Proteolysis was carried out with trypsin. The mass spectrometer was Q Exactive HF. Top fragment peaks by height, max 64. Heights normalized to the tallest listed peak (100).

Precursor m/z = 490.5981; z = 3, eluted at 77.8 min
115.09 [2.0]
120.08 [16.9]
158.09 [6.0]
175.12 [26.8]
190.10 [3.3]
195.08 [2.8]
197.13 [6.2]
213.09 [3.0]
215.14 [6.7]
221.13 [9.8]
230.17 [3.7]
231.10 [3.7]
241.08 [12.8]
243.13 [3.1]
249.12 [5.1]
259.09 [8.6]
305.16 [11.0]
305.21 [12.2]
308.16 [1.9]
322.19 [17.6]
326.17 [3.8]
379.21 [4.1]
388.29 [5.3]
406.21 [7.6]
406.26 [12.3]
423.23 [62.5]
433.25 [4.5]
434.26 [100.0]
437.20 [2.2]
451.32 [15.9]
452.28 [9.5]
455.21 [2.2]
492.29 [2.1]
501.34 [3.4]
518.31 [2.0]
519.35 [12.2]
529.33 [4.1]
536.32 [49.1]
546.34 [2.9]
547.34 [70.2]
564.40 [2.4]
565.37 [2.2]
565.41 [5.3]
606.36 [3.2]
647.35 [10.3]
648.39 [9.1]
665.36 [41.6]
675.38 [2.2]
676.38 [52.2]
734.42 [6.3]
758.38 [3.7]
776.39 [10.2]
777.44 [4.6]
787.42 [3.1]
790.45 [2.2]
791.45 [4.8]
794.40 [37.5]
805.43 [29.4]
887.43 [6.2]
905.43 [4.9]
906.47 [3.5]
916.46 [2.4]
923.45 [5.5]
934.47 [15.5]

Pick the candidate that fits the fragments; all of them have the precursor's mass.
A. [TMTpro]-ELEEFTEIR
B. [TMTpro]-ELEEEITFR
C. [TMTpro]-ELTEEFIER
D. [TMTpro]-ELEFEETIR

[TMTpro]-ELEEEITFR, listed as B.

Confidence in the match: near certain, 99%
Interpreted peaks:
434.26: b1
547.34: b2
423.23: y3
676.38: b3
536.32: y4
665.36: y5
794.40: y6
805.43: b4
175.12: y1
322.19: y2
120.08: immonium F
934.47: b5
241.08: internal-EE-H2O
406.26: a1
305.21: whole tag
519.35: a2
305.16: y2-NH3
647.35: y5-H2O
776.39: y6-H2O
221.13: internal-TF-CO
648.39: a3
259.09: internal-EE
406.21: y3-NH3
215.14: internal-IT
197.13: internal-IT-H2O
158.09: y1-NH3
923.45: y7
249.12: internal-TF
905.43: y7-H2O
529.33: b2-H2O
231.10: internal-EE-CO
906.47: a5
787.42: b4-H2O
243.13: internal-LE
916.46: b5-H2O
518.31: y4-H2O